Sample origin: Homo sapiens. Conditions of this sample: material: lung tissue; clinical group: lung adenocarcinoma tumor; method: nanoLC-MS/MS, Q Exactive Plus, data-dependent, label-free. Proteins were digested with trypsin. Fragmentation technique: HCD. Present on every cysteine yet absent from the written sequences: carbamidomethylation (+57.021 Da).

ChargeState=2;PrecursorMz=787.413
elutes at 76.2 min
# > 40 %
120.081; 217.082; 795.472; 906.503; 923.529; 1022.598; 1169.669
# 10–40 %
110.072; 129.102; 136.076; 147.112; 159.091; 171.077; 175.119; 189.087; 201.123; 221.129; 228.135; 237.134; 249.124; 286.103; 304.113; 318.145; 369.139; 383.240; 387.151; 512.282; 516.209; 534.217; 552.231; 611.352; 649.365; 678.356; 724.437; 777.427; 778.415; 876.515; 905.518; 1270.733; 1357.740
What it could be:
  TN(deam)STFVQALVEHVK, 99%
Molecular formula: C70H112N18O23
Monoisotopic mass: 1572.8148 Da
Protein match: Prosaposin (PSAP, P07602)
Order not fixed by the main ion series: T1-N2, H12-V13
Identified fragments: 110.072 = immonium H, 120.081 = immonium F, 129.102 = y1-H2O+, 147.112 = y1+, 189.087 = a2+, 217.082 = b2+, 221.129 = int TF-CO, 228.135 = int VQ, 237.134 = int HV, 249.124 = int TF, 286.103 = b3-H2O+, 304.113 = b3+, 383.240 = y3+, 387.151 = b4-H2O+, 512.282 = y4+, 534.217 = b5-H2O+, 552.231 = b5+, 611.352 = y5+, 724.437 = y6+, 778.415 = precursor-H2O++, 795.472 = y7+, 905.518 = y8-H2O+, 906.503 = y8-NH3+, 923.529 = y8+, 1022.598 = y9+, 1169.669 = y10+, 1357.740 = y12+